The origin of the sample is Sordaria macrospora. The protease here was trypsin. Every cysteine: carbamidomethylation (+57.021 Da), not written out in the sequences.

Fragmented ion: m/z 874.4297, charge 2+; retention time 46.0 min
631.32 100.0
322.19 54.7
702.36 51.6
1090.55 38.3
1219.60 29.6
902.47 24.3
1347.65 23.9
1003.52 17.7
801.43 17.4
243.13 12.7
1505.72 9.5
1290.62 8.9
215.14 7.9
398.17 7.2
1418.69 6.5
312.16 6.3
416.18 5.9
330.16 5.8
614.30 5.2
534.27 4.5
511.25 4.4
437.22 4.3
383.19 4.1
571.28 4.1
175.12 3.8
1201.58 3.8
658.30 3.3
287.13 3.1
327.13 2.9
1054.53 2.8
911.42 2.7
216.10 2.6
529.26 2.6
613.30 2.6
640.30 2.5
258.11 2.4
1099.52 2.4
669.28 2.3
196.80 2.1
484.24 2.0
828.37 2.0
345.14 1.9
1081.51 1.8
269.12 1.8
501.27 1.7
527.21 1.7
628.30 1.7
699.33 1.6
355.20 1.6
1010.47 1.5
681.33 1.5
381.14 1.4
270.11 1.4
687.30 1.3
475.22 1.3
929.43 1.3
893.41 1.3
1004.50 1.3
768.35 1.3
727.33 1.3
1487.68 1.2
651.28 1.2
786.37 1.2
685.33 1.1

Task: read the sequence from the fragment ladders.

Precursor m/z 874.4297, charge 2+, neutral mass 1746.845 Da.

The y-ion series, read from the C-terminus, with a start of 19.018 (water plus a proton):
y1 175.12: +156.10 = R
y2 322.19: +147.07 = F
y3 437.22: +115.03 = D
y4 534.27: +97.05 = P
y5 631.32: +97.05 = P
y6 702.36: +71.04 = A
y7 801.43: +99.07 = V
y8 902.47: +101.04 = T
y9 1003.52: +101.05 = T
y10 1090.55: +87.03 = S
y11 1219.60: +129.05 = E
y12 1290.62: +71.02 = A
y13 1347.65: +57.03 = G
y14 1418.69: +71.04 = A
y15 1505.72: +87.03 = S
Between the last y ion and the whole peptide (MH+): 242.13 = a gap that fits E + L/I, or K + N (order open)

b ions, from the N-terminus, starting at a proton (1.007):
b2 243.13: +242.12 = a gap that fits E + L/I, or K + N (order open)
b3 330.16: +87.03 = S
b 529.26: +199.10 = a gap that fits A + Q (order open)
b 658.30: +129.04 = E

That gives {242.12}SAGAESTTVAPPDFR; these steps do not settle the rest.

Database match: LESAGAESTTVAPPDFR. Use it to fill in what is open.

LE accounts for the 242.12 gap (calc. 242.127).
The peptide's calculated mass is 1746.842 Da.

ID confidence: 0.99
Assigned peaks: y1 (175.12); a2 (215.14); int(SAG) (216.10); b2 (243.13); int(GAE) (258.11); int(SAGA) (287.13); b3-H2O (312.16); y2 (322.19); b3 (330.16); int(ESAG) (345.14); b4-H2O (383.19); y3 (437.22); a6 (501.27); b6-H2O (511.25); b6 (529.26); y4 (534.27); y5-NH3 (614.30); y5 (631.32); b7-H2O (640.30); b7 (658.30); y6-NH3 (685.33); y6 (702.36); y7 (801.43); b9-H2O (828.37); y8 (902.47); b10-H2O (929.43); y9 (1003.52); y10 (1090.55); b12-H2O (1099.52); y11-H2O (1201.58); y11 (1219.60); y12 (1290.62); y13 (1347.65); y14 (1418.69); y15 (1505.72)